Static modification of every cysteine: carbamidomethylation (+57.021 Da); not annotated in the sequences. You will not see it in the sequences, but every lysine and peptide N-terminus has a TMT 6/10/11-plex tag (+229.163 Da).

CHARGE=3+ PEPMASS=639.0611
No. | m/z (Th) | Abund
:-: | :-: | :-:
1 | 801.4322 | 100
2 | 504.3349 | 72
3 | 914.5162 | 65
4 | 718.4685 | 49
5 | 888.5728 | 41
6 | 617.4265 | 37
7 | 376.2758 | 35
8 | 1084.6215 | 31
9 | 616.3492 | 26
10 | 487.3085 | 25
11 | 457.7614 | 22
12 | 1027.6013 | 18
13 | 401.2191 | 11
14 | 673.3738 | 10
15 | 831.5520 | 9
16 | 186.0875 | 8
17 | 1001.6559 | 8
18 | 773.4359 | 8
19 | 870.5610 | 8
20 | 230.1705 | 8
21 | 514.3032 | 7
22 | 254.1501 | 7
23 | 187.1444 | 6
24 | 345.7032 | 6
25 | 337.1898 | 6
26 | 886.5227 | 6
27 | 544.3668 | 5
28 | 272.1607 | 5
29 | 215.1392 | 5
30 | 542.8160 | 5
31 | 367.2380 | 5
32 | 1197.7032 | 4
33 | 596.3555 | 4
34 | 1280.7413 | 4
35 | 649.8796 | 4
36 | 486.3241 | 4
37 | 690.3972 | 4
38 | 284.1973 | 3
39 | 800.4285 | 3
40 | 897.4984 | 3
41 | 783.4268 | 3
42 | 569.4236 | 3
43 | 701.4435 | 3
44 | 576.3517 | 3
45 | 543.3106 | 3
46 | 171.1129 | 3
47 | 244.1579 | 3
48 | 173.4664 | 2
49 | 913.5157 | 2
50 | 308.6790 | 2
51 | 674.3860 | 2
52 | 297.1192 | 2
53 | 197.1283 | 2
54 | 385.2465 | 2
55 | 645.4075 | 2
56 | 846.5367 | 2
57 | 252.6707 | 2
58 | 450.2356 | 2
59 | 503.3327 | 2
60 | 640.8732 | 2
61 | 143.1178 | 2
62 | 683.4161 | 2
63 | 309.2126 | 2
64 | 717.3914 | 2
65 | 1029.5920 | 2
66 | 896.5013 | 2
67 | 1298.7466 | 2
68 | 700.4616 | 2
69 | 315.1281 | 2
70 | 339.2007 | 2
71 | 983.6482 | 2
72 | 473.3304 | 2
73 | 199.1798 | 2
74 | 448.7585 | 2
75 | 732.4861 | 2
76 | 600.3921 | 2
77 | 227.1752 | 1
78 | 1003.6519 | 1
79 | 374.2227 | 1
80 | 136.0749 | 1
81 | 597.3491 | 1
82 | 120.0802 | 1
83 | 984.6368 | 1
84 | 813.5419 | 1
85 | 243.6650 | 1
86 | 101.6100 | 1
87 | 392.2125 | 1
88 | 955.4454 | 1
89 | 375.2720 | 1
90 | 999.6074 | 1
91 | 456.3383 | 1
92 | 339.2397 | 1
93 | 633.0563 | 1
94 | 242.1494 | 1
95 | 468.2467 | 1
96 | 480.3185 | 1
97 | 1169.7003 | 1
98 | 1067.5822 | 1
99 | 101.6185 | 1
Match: SGLEGQLLGLTLQK
Est. probability: 99%
Modifications: only the fixed ones
Bond coverage: 12 of 13
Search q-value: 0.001
Labelled peaks: 801.4322 b6 | 504.3349 y2 | 914.5162 b7 | 718.4685 y4 | 888.5728 y6 | 376.2758 y1 | 1084.6215 b9 | 616.3492 b4 | 487.3085 b3 | 1027.6013 b8 | 673.3738 b5 | 831.5520 y5 | 186.0875 GQ internal | 1001.6559 y7 | 773.4359 a6 | 870.5610 y6-18 | 230.1705 whole tag | 254.1501 GLT-18 internal | 187.1444 LT-28 internal | 886.5227 a7 | 272.1607 GLT internal | 215.1392 LT internal | 1197.7032 b10 | 1280.7413 b11-18 | 486.3241 y2-18 | 284.1973 LLG internal | 783.4268 b6-18 | 701.4435 y4-17 | 171.1129 GL internal | 244.1579 y2-17^2+ | 297.1192 EGQ-18 internal | 197.1283 LT-18 internal | 385.2465 LGLT internal | 252.6707 y2^2+ | 143.1178 GL-28 internal | 309.2126 y3^2+ | 896.5013 b7-18 | 1298.7466 b11 | 700.4616 y4-18 | 315.1281 EGQ internal | 983.6482 y7-18 | 199.1798 LL-28 internal | 600.3921 y3-17 | 227.1752 LL internal | 374.2227 b2 | 984.6368 y7-17 | 813.5419 y5-18 | 999.6074 a8 | 633.0563 precursor-18^3+ | 242.1494 QL internal

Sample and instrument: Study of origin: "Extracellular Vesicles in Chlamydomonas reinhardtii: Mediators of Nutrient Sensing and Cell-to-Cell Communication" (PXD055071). The sample derives from Chlamydomonas reinhardtii. Sample details: material: extracellular vesicles from culture medium. Digestion: trypsin. Mass spectrometer: Orbitrap Fusion. Fragmentation method: HCD.